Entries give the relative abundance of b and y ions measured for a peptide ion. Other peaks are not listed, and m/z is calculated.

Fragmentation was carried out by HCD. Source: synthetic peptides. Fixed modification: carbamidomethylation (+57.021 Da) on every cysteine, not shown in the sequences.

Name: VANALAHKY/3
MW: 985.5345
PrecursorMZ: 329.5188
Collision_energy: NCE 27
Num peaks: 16
171.113 24 b2
182.081 17 y1
224.121 2 y3(2+)
259.640 8 y4(2+)
285.156 13 b3
310.176 67 y2
316.182 8 y5(2+)
351.700 23 y6(2+)
356.193 8 b4
408.722 30 y7(2+)
444.240 51 y8(2+)
447.235 52 y3
518.272 100 y4
631.356 74 y5
702.393 85 y6
816.436 12 y7

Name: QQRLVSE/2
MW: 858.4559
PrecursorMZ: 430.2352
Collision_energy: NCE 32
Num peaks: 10
148.060 95 y1
235.092 100 y2
313.193 6 b5(2+)
356.709 25 b6(2+)
413.226 24 b3
526.310 37 b4
603.346 25 y5
625.378 29 b5
712.410 14 b6
731.405 17 y6

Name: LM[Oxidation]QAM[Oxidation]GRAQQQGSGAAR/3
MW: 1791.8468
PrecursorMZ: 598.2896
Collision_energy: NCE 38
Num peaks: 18
175.119 57 y1
246.156 9 y2
261.127 70 b2
317.193 9 y3
374.215 26 y4
389.185 17 b3
461.247 26 y5
518.268 100 y6
565.295 9 y11(2+)
593.805 91 y12(2+)
646.327 52 y7
667.323 52 y13(2+)
702.842 78 y14(2+)
766.871 83 y15(2+)
774.385 35 y8
840.389 9 y16(2+)
902.444 17 y9
973.481 30 y10

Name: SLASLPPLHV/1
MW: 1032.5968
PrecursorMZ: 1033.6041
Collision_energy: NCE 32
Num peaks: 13
201.123 3 b2
255.145 11 y2
272.160 2 b3
359.193 3 b4
368.229 2 y3
465.282 7 y4
472.277 1 b5
562.335 100 y5
675.419 3 y6
762.451 1 y7
779.466 1 b8
833.488 1 y8
916.525 4 b9

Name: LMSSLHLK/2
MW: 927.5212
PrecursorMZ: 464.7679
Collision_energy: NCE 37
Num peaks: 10
147.113 40 y1
245.132 13 b2
260.197 21 y2
332.164 1 b3
342.706 1 y6(2+)
397.256 41 y3
597.372 16 y5
669.339 14 b6
684.404 100 y6
815.444 36 y7

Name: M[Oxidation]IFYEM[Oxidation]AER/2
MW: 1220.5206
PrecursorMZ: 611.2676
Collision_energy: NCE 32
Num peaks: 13
175.119 16 y1
261.127 47 b2
304.162 4 y2
375.199 10 y3
407.674 3 y6(2+)
408.195 30 b3
481.208 4 y7(2+)
522.234 14 y4
537.750 3 y8(2+)
651.277 27 y5
814.340 55 y6
961.408 100 y7
1074.492 8 y8

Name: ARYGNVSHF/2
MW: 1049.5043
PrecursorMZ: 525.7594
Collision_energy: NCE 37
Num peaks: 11
166.086 23 y1
228.146 5 b2
303.145 46 y2
374.690 6 b7(2+)
390.177 12 y3
443.220 7 b8(2+)
562.273 38 b5
661.342 33 b6
748.374 100 b7
823.373 4 y7
885.433 6 b8

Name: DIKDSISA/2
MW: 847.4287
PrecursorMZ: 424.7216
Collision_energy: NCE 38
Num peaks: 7
177.087 100 y2
229.118 15 b2
357.213 10 b3
472.240 29 b4
559.272 29 b5
620.325 10 y6
672.356 4 b6

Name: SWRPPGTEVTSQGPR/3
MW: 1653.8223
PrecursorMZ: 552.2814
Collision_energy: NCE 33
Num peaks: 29
175.119 8 y1
264.140 2 b4(2+)
272.172 4 y2
272.646 1 y5(2+)
274.119 11 b2
323.169 3 y6(2+)
329.193 23 y3
341.177 1 b6(2+)
391.701 5 b7(2+)
430.220 19 b3
456.222 9 b8(2+)
457.252 20 y4
505.756 6 b9(2+)
527.273 5 b4
544.284 50 y5
556.280 6 b10(2+)
564.786 2 y11(2+)
613.312 5 y12(2+)
645.331 100 y6
681.347 13 b6
691.363 28 y13(2+)
744.400 31 y7
782.394 15 b7
784.402 5 y14(2+)
873.442 8 y8
911.437 57 b8
1010.505 8 b9
1031.512 2 y10
1111.553 1 b10

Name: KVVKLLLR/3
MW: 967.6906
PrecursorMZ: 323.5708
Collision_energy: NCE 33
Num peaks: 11
175.119 57 y1
228.171 21 b2
288.203 61 y2
321.737 10 y5(2+)
327.239 9 b3
341.255 4 b6(2+)
371.271 4 y6(2+)
401.287 100 y3
514.371 76 y4
642.466 56 y5
741.535 10 y6

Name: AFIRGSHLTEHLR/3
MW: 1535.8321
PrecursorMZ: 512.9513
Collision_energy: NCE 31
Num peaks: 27
175.119 22 y1
213.135 3 y3(2+)
219.113 7 b2
288.203 6 y2
328.180 8 y5(2+)
384.722 18 y6(2+)
385.209 63 b7(2+)
425.262 23 y3
441.751 16 b8(2+)
453.251 4 y7(2+)
488.298 2 b4
492.275 10 b9(2+)
496.767 1 y8(2+)
525.278 3 y9(2+)
545.319 1 b5
554.305 32 y4
556.796 4 b10(2+)
603.329 4 y10(2+)
625.325 6 b11(2+)
632.352 13 b6
655.352 100 y5
681.867 1 b12(2+)
733.405 9 y12(2+)
768.436 29 y6
769.410 66 b7
882.494 2 b8
1112.585 2 b10

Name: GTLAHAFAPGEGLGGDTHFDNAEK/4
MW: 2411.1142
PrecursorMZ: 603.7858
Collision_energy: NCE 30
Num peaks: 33
147.113 18 y1
159.076 2 b2
276.155 3 y2
347.193 2 y3
430.698 9 y7(2+)
433.730 3 b9(2+)
461.235 9 y4
462.240 3 b10(2+)
480.257 8 b5
481.222 23 y8(2+)
548.581 75 y16(3+)
551.294 16 b6
555.272 3 b12(2+)
567.247 18 y10(2+)
572.260 3 y17(3+)
576.262 12 y5
595.757 100 y11(2+)
652.299 17 y12(2+)
680.810 53 y13(2+)
698.362 29 b7
723.331 26 y6
745.331 13 y14(2+)
752.022 2 y22(3+)
769.399 91 b8
773.842 49 y15(2+)
822.368 29 y16(2+)
860.390 12 y7
923.473 12 b10
961.437 7 y8
1052.516 2 b11
1109.537 10 b12
1190.507 14 y11
1546.677 2 y15